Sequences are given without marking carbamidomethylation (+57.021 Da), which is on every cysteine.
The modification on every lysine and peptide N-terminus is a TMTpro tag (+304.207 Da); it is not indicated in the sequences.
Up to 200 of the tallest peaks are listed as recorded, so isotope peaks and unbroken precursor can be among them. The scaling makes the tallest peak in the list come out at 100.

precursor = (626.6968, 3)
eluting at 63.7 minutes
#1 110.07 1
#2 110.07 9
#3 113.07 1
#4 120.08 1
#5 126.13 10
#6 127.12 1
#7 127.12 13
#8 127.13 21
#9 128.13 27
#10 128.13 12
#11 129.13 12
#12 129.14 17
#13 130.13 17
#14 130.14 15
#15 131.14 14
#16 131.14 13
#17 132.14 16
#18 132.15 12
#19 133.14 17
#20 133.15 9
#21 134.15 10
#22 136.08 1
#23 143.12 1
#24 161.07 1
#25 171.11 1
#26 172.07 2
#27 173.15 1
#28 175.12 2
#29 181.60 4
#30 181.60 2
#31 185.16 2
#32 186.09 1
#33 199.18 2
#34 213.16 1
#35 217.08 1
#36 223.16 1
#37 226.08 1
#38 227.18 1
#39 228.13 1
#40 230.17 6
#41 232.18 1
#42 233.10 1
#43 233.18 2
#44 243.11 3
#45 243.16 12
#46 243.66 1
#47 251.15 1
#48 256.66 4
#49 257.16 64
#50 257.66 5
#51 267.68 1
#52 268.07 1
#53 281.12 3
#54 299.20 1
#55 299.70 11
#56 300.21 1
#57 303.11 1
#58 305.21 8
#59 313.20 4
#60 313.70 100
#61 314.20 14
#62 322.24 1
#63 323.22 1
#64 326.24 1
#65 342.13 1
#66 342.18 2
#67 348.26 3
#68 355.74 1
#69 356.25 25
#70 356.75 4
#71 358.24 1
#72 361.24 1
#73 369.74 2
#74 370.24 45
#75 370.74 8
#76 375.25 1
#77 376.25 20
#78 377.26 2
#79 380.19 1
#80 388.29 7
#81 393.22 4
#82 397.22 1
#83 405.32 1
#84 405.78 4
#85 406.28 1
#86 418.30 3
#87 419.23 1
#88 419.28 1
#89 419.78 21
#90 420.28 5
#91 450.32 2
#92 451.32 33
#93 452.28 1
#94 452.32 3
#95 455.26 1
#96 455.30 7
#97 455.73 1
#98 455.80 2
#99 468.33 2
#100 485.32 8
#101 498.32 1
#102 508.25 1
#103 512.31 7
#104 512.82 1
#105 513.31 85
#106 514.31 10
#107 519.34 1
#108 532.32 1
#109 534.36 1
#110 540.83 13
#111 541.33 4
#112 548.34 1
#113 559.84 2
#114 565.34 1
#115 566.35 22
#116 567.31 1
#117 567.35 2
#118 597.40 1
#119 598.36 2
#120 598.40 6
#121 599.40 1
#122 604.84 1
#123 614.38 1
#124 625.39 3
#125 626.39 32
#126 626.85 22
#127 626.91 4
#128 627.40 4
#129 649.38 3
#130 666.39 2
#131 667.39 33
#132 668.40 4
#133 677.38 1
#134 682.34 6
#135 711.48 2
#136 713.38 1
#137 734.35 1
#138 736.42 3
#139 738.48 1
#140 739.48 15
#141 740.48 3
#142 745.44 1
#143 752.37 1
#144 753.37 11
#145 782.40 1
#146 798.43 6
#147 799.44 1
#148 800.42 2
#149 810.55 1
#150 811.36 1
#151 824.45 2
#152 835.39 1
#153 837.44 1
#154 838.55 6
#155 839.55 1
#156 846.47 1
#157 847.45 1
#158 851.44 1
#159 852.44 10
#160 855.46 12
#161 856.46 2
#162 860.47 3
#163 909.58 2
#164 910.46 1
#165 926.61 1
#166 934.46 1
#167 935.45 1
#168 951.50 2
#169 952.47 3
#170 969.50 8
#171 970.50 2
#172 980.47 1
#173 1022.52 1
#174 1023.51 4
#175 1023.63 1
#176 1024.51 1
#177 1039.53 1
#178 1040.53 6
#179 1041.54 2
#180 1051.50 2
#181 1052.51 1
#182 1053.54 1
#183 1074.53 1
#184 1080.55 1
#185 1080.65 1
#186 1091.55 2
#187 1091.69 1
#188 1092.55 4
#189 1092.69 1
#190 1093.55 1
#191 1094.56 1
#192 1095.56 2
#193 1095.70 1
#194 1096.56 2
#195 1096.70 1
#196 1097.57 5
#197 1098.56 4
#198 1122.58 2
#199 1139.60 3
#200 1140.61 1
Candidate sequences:
1) AHLIVANGMTDK (99%)
PTMs: only the fixed ones
Calculated monoisotopic mass: 1877.0690 Da
Error: -0.2 ppm
Matched intensity: 75%
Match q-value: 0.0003
Protein match: Very long chain fatty acid elongase 2 (Elovl2, Q9JLJ4)
Labelled peaks:
| m/z | ion |
|---|---|
| 451.32 | y(1) |
| 566.35 | y(2) |
| 667.39 | y(3) |
| 798.43 | y(4) |
| 855.46 | y(5) |
| 969.50 | y(6) |
| 1040.53 | y(7) |
| 1139.60 | y(8) |
| 376.25 | b(1) |
| 513.31 | b(2) |
| 257.16 | b(2)(2+) |
| 313.70 | b(3)(2+) |
| 739.48 | b(4) |
| 370.24 | b(4)(2+) |
| 838.55 | b(5) |
| 419.78 | b(5)(2+) |
| 909.58 | b(6) |
| 455.30 | b(6)(2+) |
| 1023.63 | b(7) |
| 1080.65 | b(8) |
| 540.83 | b(8)(2+) |
| 548.34 | y(2)-H2O |
| 649.38 | y(3)-H2O |
| 837.44 | y(5)-H2O |
| 419.23 | y(5)-H2O(2+) |
| 952.47 | y(6)-NH3 |
| 1022.52 | y(7)-H2O |
| 1023.51 | y(7)-NH3 |
| 1122.58 | y(8)-NH3 |
| 361.24 | b(4)-H2O(2+) |
| 532.32 | b(8)-NH3(2+) |
| 348.26 | a(1) |
| 485.32 | a(2) |
| 598.40 | a(3) |
| 711.48 | a(4) |
| 810.55 | a(5) |
| 143.12 | VA-CO internal |
| 171.11 | VA internal |
| 172.07 | NG internal |
| 185.16 | IV-CO internal |
| 186.09 | AN internal |
| 199.18 | LI-CO internal |
| 213.16 | IV internal |
| 217.08 | TD internal |
| 223.16 | HL-CO internal |
| 227.18 | LI internal |
| 233.10 | MT internal |
| 243.11 | ANG internal |
| 251.15 | HL internal |
| 303.11 | NGM internal |
| 326.24 | LIV internal |
| 342.18 | VANG internal |
| 110.07 | imm H |
| 305.21 | intact tag |
| 126.13 | tag reporter |
| 127.12 | tag reporter |
| 127.12 | tag reporter |
| 127.13 | tag reporter |
| 128.13 | tag reporter |
| 128.13 | tag reporter |
| 129.13 | tag reporter |
| 129.14 | tag reporter |
| 130.13 | tag reporter |
| 130.14 | tag reporter |
| 131.14 | tag reporter |
| 131.14 | tag reporter |
| 132.14 | tag reporter |
| 132.15 | tag reporter |
| 133.14 | tag reporter |
| 133.15 | tag reporter |
| 134.15 | tag reporter |
| 257.66 | b(2)(2+) 13C |
| 314.20 | b(3)(2+) 13C |
| 370.74 | b(4)(2+) 13C |
| 377.26 | b(1) 13C |
| 420.28 | b(5)(2+) 13C |
| 452.32 | y(1) 13C |
| 455.80 | b(6)(2+) 13C |
| 514.31 | b(2) 13C |
| 541.33 | b(8)(2+) 13C |
| 567.35 | y(2) 13C |
| 599.40 | a(3) 13C |
| 668.40 | y(3) 13C |
| 740.48 | b(4) 13C |
| 799.44 | y(4) 13C |
| 839.55 | b(5) 13C |
| 856.46 | y(5) 13C |
| 970.50 | y(6) 13C |
| 1024.51 | y(7)-NH3 13C |
| 1041.54 | y(7) 13C |
| 1140.61 | y(8) 13C |

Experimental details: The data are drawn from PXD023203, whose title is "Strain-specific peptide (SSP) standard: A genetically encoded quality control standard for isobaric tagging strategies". The origin of the sample is Mus musculus. Sample details: material: liver; mixed channels: liver from 8 mouse strains (129S1/SvImJ, A/J, C57BL/6J, CAST/EiJ, NOD/ShiLtJ, NZO/HlLtJ, PWK/PhJ, WSB/EiJ). Enzyme: trypsin. Mass spectrometer Orbitrap Eclipse, fragmentation HCD.